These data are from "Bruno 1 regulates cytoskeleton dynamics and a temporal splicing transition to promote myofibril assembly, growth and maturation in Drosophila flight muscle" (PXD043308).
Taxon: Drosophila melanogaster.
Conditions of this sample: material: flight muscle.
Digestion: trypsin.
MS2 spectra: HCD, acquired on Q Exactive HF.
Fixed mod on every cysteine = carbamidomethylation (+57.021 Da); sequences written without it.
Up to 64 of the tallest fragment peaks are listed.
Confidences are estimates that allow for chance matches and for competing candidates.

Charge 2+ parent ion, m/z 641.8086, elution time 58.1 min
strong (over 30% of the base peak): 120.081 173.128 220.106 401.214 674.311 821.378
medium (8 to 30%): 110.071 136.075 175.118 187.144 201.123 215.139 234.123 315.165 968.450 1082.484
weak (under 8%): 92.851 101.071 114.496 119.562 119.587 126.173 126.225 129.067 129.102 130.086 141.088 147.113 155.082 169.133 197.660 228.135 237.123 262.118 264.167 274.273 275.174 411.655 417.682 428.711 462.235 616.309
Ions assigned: y1 +R 175.118, y3 +PE 401.214, y6 +GTD 674.311, y7 +F 821.378, y8 +F 968.450, y9 +N 1082.484, b2 +SL 201.123, b3 +N 315.165, b4 +F 462.235, a2 173.128, int LN 228.135, int NF-CO 234.123, int NF 262.118, imm. F 120.081
Rank 1: SLNFFGTDPER
Confidence: confident
PTMs: none | Formula: C57H83N15O19 | Calculated monoisotopic mass: 1281.5990 Da | Precursor error: +2.9 ppm | Explained intensity: 66% | Order taken from the database: S1-L2, G6-D8, P9-E10